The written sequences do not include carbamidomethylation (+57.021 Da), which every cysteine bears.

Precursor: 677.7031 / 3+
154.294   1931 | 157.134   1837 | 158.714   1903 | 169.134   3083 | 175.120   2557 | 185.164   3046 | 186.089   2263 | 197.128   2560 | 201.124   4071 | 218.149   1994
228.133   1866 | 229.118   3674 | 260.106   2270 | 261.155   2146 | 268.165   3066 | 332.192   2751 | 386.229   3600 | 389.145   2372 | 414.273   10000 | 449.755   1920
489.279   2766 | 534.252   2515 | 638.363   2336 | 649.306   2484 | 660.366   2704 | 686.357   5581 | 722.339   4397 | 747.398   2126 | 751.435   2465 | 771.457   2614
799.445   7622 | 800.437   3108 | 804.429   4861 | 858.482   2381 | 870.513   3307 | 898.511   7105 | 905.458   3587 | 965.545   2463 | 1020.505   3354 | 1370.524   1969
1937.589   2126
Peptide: IGDRPFIVIDTGGFEPVAK
Confidence in the match: confident, 99%
Formula: C94H147N23O27
Bond coverage: 9 of 18
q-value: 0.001
Protein: GTPase Der (der, Q1LLJ5)
Protein positions: 47-65
Taxon: Cupriavidus metallidurans
Measured neutral mass: 2030.087 Da
Order taken from the database: I1-F6, G13-E15, P16-V17, A18-K19
Fragment matches:
m/z 218.149: y(2) +AK
m/z 414.273: y(4) +PV
m/z 747.398: y(7) +GFE
m/z 804.429: y(8) +G
m/z 905.458: y(9) +T
m/z 1020.505: y(10) +D
m/z 686.357: b(6)
m/z 799.445: b(7) +I
m/z 898.511: b(8) +V
m/z 449.755: b(8)++
m/z 201.124: y(2)-NH3
m/z 870.513: a(8)
m/z 268.165: internal PVA

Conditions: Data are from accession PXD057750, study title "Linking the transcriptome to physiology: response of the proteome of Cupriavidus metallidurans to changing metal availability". Species: Cupriavidus metallidurans CH34. Conditions of this sample: medium: Tris-buffered mineral salt medium with sodium gluconate. Protease: trypsin. Run on Orbitrap Exploris 480, fragmented with HCD.